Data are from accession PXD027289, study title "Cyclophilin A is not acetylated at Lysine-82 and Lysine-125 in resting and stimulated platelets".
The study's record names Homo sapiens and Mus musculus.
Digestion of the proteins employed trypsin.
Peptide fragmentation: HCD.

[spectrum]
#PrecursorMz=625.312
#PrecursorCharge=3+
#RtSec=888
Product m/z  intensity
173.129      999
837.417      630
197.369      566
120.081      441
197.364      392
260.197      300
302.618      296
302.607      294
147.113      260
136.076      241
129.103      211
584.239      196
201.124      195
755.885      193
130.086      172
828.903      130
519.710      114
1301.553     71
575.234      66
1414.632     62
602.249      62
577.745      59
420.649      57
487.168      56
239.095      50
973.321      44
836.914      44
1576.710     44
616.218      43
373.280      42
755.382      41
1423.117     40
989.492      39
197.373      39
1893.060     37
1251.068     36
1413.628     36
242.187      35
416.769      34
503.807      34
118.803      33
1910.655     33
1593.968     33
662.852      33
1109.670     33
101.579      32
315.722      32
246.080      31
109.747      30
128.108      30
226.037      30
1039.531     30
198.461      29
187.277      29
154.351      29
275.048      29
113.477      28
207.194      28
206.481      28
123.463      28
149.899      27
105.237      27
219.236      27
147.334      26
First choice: none found